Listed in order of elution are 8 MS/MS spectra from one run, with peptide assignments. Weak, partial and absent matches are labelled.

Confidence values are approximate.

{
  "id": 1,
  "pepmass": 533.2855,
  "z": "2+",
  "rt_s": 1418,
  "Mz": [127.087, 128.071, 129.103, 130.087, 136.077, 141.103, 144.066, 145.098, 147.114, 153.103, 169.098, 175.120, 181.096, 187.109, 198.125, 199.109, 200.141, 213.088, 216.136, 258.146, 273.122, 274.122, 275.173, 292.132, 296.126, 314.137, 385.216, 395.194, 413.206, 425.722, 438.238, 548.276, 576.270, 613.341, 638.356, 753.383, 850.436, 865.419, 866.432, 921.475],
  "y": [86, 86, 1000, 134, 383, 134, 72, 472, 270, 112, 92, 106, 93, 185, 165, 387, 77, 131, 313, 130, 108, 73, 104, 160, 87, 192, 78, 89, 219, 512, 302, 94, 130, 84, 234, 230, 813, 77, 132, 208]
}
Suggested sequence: no reliable match

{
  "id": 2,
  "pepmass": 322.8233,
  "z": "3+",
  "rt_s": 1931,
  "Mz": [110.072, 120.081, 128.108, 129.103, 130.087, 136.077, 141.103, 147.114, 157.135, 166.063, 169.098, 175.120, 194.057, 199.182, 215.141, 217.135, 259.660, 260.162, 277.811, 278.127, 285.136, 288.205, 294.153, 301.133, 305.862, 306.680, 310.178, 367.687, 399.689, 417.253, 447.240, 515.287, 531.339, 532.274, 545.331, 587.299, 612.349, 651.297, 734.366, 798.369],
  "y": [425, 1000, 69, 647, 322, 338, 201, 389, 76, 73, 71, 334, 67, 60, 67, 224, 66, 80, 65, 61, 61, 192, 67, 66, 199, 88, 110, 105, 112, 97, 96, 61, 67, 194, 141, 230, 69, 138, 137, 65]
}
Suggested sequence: APFGM(ox)H(ox)FK (tentative)
Peaks accounted for: 147.114 is y1, 447.240 is y3, 651.297 is y5, 798.369 is y6, 399.689 is y6^2+, 169.098 is b2, 129.103 is y1-18, 130.087 is y1-17, 587.299 is y5-64, 734.366 is y6-64, 367.687 is y6-64^2+, 141.103 is a2, 301.133 is H(ox)F internal, 110.072 is H immonium, 120.081 is F immonium

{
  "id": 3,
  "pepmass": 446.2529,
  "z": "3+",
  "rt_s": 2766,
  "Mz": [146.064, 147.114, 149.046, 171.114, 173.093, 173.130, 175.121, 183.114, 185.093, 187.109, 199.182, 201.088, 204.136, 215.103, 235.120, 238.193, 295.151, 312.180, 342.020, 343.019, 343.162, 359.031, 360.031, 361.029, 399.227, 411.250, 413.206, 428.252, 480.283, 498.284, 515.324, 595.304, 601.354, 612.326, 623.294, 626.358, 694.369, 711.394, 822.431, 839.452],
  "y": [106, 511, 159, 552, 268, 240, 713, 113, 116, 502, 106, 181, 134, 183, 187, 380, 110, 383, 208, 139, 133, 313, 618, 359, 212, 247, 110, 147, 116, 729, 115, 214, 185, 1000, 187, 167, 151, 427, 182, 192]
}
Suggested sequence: (ac)-IKDVQVNSVHR (fairly confident)
Modified residues: acetylation on the N-terminus | Formula: C57H97N19O18 | Mass error: +8.2 ppm | From protein: Hemolymph juvenile hormone binding protein (A0A8R1WFH9) | Taxon: Bombyx mori
Peaks accounted for: 175.121 is y1, 312.180 is y2, 411.250 is y3, 498.284 is y4, 612.326 is y5, 711.394 is y6, 399.227 is b3, 626.358 is b5, 295.151 is y2-17, 595.304 is y5-17, 694.369 is y6-17, 480.283 is b4-18, 187.109 is SV internal, 215.103 is DV internal, 343.162 is DVQ internal

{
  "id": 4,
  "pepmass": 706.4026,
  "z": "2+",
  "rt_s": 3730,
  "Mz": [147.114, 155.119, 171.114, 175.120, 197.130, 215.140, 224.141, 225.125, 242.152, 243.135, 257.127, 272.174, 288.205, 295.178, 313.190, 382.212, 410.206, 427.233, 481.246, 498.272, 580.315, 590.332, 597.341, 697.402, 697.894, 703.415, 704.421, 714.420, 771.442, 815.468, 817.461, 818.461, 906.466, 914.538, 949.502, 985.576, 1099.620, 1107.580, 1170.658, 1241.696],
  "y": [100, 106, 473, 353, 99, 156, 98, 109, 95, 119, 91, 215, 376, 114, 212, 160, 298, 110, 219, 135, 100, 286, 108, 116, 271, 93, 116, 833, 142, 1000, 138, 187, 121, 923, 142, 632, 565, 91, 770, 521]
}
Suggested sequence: (ac)-KAANAVTPTVELR (fairly confident)
Modified residues: acetylation on the N-terminus | Formula: C61H106N18O20 | Mass error: +5.4 ppm
Peaks accounted for: 175.120 is y1, 288.205 is y2, 714.420 is y6, 815.468 is y7, 914.538 is y8, 985.576 is y9, 1099.620 is y10, 1170.658 is y11, 1241.696 is y12, 171.114 is b1, 242.152 is b2, 313.190 is b3, 427.233 is b4, 498.272 is b5, 597.341 is b6, 224.141 is b2-18, 225.125 is b2-17, 295.178 is b3-18, 410.206 is b4-17, 481.246 is b5-17, 580.315 is b6-17, 1107.580 is b11-17, 697.402 is precursor-18^2+, 697.894 is precursor-17^2+, 215.140 is EL-28 internal, 243.135 is EL internal, 257.127 is AAN internal

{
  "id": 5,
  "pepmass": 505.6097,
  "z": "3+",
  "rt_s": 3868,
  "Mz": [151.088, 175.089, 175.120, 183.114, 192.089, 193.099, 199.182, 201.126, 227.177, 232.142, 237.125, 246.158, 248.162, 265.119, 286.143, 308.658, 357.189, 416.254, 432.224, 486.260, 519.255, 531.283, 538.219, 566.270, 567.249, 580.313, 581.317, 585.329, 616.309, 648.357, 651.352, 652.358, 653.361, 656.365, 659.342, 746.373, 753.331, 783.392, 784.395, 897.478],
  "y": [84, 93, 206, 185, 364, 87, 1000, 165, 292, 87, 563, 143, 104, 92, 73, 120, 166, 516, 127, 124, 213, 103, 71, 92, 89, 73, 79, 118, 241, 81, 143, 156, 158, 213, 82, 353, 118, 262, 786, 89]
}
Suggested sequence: (ac)-KDSLVAISQDPATK (tentative); alternatively K(ac)DSLVAISQDPATK (doubtful)
Peaks accounted for (first sequence): 248.162 is y2, 416.254 is y4, 531.283 is y5, 659.342 is y6, 746.373 is y7, 286.143 is b2, 486.260 is b4, 585.329 is b5, 656.365 is b6

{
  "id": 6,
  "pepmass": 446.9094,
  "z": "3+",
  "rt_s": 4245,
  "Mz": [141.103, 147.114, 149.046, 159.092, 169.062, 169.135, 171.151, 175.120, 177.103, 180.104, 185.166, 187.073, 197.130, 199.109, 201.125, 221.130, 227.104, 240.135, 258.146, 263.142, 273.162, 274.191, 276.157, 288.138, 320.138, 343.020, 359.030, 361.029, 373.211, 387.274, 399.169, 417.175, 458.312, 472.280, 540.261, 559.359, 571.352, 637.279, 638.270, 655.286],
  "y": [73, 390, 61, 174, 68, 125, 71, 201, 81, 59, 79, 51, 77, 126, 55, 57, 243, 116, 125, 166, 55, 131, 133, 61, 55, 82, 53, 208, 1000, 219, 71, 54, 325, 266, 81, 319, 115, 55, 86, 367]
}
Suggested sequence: (pyro)-EKWNDLVVPEK (leaning)
Peaks accounted for: 147.114 is y1, 276.157 is y2, 373.211 is y3, 472.280 is y4, 571.352 is y5, 240.135 is b2, 540.261 is b4, 655.286 is b5, 258.146 is y2-18, 637.279 is b5-18, 169.135 is VP-28 internal, 197.130 is VP internal, 199.109 is PE-28 internal, 227.104 is PE internal, 159.092 is W immonium

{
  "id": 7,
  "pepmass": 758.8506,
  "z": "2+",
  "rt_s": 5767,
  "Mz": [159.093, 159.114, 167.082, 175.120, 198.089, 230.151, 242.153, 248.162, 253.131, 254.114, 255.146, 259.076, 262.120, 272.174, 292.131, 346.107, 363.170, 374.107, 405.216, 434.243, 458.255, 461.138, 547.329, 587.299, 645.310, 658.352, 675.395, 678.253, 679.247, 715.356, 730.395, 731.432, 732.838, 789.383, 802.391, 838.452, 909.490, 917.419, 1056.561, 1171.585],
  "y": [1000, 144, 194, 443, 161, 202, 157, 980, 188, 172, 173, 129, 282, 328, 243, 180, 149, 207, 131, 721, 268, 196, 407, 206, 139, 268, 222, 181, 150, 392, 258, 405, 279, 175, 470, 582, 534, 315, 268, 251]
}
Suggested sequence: N(-nh3)TM(ox)DFAYQLWTK (leaning)
Peaks accounted for: 248.162 is y2, 434.243 is y3, 547.329 is y4, 675.395 is y5, 838.452 is y6, 909.490 is y7, 1056.561 is y8, 1171.585 is y9, 346.107 is b3, 461.138 is b4, 679.247 is b6, 230.151 is y2-18, 242.153 is QL internal, 292.131 is YQ internal, 363.170 is AYQ internal, 405.216 is YQL internal, 159.093 is W immonium

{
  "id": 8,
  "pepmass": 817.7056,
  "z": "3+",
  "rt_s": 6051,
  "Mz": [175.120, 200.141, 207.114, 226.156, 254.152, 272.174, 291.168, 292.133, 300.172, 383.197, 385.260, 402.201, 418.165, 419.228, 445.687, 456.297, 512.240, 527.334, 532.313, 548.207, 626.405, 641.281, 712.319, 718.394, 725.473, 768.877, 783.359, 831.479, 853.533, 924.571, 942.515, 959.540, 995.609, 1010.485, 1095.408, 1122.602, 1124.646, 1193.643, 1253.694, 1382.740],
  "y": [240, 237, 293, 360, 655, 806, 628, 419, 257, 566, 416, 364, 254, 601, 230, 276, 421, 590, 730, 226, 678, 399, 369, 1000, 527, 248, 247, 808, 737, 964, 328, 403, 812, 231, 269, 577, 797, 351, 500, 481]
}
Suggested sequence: NNK(cam)M(ox)NC(cam)MEYAYQLWLQGSK (tentative); alternatively NNK(cam)MNC(cam)M(ox)EYAYQLWLQGSK (doubtful)
Peaks accounted for (first sequence): 291.168 is y3, 419.228 is y4, 532.313 is y5, 718.394 is y6, 831.479 is y7, 959.540 is y8, 1122.602 is y9, 1193.643 is y10, 418.165 is b6^2+, 1095.408 is b8, 548.207 is b8^2+, 402.201 is y4-17, 942.515 is y8-17

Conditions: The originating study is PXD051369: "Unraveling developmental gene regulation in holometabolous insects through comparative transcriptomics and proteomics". Sample origin: Bombyx mori. Recorded for this sample: material: whole animal; time: egg, freshly laid (white); stage: egg. Proteins were cut into peptides with trypsin. MS/MS on Orbitrap Exploris 480, fragmentation by HCD.